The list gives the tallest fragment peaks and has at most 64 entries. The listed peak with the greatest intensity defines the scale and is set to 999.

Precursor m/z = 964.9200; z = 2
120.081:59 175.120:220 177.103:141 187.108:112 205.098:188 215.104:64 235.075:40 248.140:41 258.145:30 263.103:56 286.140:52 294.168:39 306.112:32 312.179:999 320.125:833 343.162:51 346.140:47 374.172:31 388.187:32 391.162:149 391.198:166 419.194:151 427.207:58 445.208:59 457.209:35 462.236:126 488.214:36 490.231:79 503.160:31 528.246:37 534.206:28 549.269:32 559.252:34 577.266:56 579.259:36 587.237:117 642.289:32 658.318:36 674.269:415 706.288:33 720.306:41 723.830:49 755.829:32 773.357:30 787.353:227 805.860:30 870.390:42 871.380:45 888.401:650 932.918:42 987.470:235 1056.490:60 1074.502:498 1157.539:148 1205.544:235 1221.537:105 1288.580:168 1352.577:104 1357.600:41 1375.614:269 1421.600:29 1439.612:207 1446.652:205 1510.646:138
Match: GFDVASM(+15.99)MSVTLSC(+57.02)DHR (95%)
Calculated monoisotopic mass: 1927.8227 Da | Backbone bonds with an ion: 15 of 16 | Protein: Dihydrolipoyllysine-residue acetyltransferase component of pyruvate dehydrogenase complex, mitochondrial (DLAT, P10515) | Residues the ladder does not order: G1-F2
Annotation:
120.081	immonium F
175.120	y1
177.103	a2
187.108	int. SV
205.098	b2
215.104	int. DV
235.075	int. SM(+15.99)
258.145	int. VAS
263.103	int. FD
286.140	int. DVA
294.168	y2-H2O
306.112	int. ASM(+15.99)
312.179	y2
320.125	b3
391.198	a4
419.194	b4
427.207	y3
462.236	a5
490.231	b5
549.269	a6
559.252	b6-H2O
577.266	b6
587.237	y4
674.269	y5
706.288	b7-H2O
720.306	y12 2+
723.830	y13-CH4SO 2+
755.829	y13 2+
787.353	y6
870.390	y7-H2O
871.380	y7-NH3
888.401	y7
932.918	prec-CH4SO 2+
987.470	y8
1056.490	y9-H2O
1074.502	y9
1205.544	y10
1288.580	y11-CH4SO
1352.577	y11
1375.614	y12-CH4SO
1421.600	y12-H2O
1439.612	y12
1446.652	y13-CH4SO
1510.646	y13

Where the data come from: Recorded for this sample: material: SDS-PAGE gel band of immunoprecipitate; treatment: immunoprecipitation with monoclonal antibody; extract: antibody pull-down, in-gel digest. Protease for the digest: trypsin. The fragmentation method was HCD.